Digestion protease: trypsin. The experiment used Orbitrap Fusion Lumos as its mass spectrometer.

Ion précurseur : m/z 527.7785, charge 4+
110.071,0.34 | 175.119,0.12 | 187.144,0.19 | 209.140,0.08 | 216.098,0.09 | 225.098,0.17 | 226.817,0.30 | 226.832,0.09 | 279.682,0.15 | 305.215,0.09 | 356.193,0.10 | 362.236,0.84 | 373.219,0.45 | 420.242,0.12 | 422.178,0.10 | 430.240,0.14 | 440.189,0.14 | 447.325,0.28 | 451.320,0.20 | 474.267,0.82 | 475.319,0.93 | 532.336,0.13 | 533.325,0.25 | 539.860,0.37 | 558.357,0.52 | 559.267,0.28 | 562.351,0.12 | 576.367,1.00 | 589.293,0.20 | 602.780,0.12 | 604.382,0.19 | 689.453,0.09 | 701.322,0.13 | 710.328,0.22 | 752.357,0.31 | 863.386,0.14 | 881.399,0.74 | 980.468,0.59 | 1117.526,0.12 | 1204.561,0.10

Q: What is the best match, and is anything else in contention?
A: (+304.21)-GITINTSHVEYDTPTR
Estimated confidence: 0.99
Next best: none

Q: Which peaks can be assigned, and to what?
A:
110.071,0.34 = immonium H | 175.119,0.12 = y1 | 187.144,0.19 = ? | 209.140,0.08 = ? | 216.098,0.09 = int. NT | 225.098,0.17 = int. SH | 226.817,0.30 = ? | 226.832,0.09 = ? | 279.682,0.15 = ? | 305.215,0.09 = whole tag | 356.193,0.10 = y3-NH3 | 362.236,0.84 = b1 | 373.219,0.45 = y3 | 420.242,0.12 = ? | 422.178,0.10 = ? | 430.240,0.14 = ? | 440.189,0.14 = int. NTSH | 447.325,0.28 = a2 | 451.320,0.20 = ? | 474.267,0.82 = y4 | 475.319,0.93 = b2 | 532.336,0.13 = ? | 533.325,0.25 = ? | 539.860,0.37 = ? | 558.357,0.52 = b3-H2O | 559.267,0.28 = y9++ | 562.351,0.12 = ? | 576.367,1.00 = b3 | 589.293,0.20 = y5 | 602.780,0.12 = y10++ | 604.382,0.19 = ? | 689.453,0.09 = b4 | 701.322,0.13 = y12-H2O++ | 710.328,0.22 = y12++ | 752.357,0.31 = y6 | 863.386,0.14 = y7-H2O | 881.399,0.74 = y7 | 980.468,0.59 = y8 | 1117.526,0.12 = y9 | 1204.561,0.10 = y10

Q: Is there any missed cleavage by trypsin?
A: Count: 0.

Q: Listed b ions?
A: b1, b2, b3 and b4.

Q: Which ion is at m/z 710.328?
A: m/z 710.328 is due to y12++, that is, the last 12 residues (NTSHVEYDTPTR), charge 2+.

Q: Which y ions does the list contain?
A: y1, y3, y4, y5, y6, y7, y8, y9, y10 and y12.